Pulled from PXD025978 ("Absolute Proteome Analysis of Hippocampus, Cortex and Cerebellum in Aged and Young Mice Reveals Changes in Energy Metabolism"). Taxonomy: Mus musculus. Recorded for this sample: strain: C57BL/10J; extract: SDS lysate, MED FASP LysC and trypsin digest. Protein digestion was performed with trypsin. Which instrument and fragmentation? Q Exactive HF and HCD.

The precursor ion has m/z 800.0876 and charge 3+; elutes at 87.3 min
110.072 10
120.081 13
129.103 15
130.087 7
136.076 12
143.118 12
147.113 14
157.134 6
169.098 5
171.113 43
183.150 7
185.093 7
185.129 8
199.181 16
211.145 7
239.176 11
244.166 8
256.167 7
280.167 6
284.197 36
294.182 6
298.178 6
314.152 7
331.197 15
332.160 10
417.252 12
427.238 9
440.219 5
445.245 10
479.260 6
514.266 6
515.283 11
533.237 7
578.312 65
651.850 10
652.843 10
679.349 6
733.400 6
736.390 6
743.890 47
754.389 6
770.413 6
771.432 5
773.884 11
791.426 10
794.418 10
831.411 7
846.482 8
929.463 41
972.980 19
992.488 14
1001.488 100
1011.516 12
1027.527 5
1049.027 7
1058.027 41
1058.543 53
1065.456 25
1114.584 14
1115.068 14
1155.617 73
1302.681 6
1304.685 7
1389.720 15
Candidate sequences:
1. VALIGSPVDLTYRYDHLGD[Dehydrated]SPK, less likely
2. VALIGSPVDLTYRYD[Dehydrated]HLGDSPK, less likely
3. VALIGSPVDLT[Dehydrated]YRYDHLGDSPK, less likely
Same sequence; the site is what is uncertain.
Precursor neutral mass: 2397.241 Da
Peak assignments under the best match: [(147.113, "y1"), (244.166, "y2"), (331.197, "y3"), (773.884, "y13²⁺"), (929.463, "y16²⁺"), (972.980, "y17²⁺"), (1001.488, "y18²⁺"), (1058.027, "y19²⁺"), (1114.584, "y20²⁺"), (171.113, "b2"), (284.197, "b3"), (129.103, "y1-H2O"), (130.087, "y1-NH3"), (992.488, "y18-H2O²⁺"), (1049.027, "y19-H2O²⁺"), (143.118, "a2"), (794.418, "precursor-NH3³⁺"), (157.134, "int. AL-CO"), (185.093, "int. SP"), (185.129, "int. AL"), (110.072, "imm H"), (136.076, "imm Y")]